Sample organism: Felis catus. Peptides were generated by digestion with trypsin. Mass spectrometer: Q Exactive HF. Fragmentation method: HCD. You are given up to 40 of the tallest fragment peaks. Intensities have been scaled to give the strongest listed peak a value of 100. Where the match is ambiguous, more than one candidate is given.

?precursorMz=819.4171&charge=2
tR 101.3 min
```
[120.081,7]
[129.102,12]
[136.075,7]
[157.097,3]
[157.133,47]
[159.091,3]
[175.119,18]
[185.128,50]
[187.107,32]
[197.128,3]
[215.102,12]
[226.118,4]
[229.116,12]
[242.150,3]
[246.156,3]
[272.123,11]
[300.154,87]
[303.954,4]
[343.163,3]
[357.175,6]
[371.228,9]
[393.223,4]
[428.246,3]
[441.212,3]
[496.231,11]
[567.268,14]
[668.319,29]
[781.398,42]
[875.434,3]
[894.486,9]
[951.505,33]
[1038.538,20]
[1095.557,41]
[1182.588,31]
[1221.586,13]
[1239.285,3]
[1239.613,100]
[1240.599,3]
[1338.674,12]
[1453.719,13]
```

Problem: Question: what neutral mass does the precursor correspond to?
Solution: In daltons, 1636.820, from (m/z − 1.00728) × 2.

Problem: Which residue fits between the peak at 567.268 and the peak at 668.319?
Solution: Delta = 101.051; match: threonine (T) (residue mass 101.048).

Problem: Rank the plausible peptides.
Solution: ALDVGSGSGILTACFAR
Confidence: firm, 99%

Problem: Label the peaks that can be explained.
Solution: [(120.08, "Imm-F"), (129.10, "internal VG-CO"), (157.10, "internal VG"), (157.13, "a2"), (175.12, "y1"), (185.13, "b2"), (187.11, "internal DV-CO"), (215.10, "internal DV"), (229.12, "internal LD"), (246.16, "y2"), (272.12, "internal DVG"), (300.15, "b3"), (371.23, "internal SGIL"), (393.22, "y3"), (496.23, "y4"), (567.27, "y5"), (668.32, "y6"), (781.40, "y7"), (894.49, "y8"), (951.51, "y9"), (1038.54, "y10"), (1095.56, "y11"), (1182.59, "y12"), (1239.61, "y13"), (1338.67, "y14"), (1453.72, "y15")]

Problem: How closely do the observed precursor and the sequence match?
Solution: The error is -2.8 ppm relative to the theoretical m/z of 819.4194.

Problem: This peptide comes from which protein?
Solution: Protein-L-isoaspartate(D-aspartate) O-methyltransferase (PCMT1, A0ABI7XJ35), residues 140 to 156.

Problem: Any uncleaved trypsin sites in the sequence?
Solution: No missed sites.

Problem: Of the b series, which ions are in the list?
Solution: b2 and b3.